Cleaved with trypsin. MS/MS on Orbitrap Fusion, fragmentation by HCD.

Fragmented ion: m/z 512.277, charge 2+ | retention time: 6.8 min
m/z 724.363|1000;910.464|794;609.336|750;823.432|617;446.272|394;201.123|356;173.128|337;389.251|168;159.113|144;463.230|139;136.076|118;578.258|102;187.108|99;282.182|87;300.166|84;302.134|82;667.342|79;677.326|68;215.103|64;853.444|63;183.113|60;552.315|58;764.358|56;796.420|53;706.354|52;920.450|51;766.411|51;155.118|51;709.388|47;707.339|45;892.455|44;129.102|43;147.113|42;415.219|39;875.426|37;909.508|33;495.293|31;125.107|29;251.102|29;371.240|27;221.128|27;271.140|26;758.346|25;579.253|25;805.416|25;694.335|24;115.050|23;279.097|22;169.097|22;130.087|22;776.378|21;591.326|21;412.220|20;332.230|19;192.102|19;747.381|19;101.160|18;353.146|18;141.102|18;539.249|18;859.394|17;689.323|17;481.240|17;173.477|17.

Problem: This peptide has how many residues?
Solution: Residue count: 8.

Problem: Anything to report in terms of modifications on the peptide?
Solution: Reportable modification: yes; a diglycine remnant of ubiquitin on K7.

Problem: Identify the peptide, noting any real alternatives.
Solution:
* LSVDYGK[GG]K 99%

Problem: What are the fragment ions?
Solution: 129.102 -> y1-H2O, 130.087 -> y1-NH3, 136.076 -> imm Y, 147.113 -> y1, 159.113 -> int SV-CO, 169.097 -> int SV-H2O, 173.128 -> a2, 183.113 -> b2-H2O, 187.108 -> int SV, 201.123 -> b2, 215.103 -> int VD, 251.102 -> int DY-CO, 279.097 -> int DY, 282.182 -> b3-H2O, 300.166 -> int GK[GG], 302.134 -> int SVD, 371.240 -> y2-H2O, 389.251 -> y2, 412.220 -> y6(2+), 415.219 -> b4, 446.272 -> y3, 463.230 -> int YGK[GG], 578.258 -> int DYGK[GG], 591.326 -> y4-H2O, 609.336 -> y4, 706.354 -> y5-H2O, 707.339 -> y5-NH3, 724.363 -> y5, 805.416 -> y6-H2O, 823.432 -> y6, 892.455 -> y7-H2O, 910.464 -> y7

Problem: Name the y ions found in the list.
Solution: y1, y2, y3, y4, y5, y6 and y7.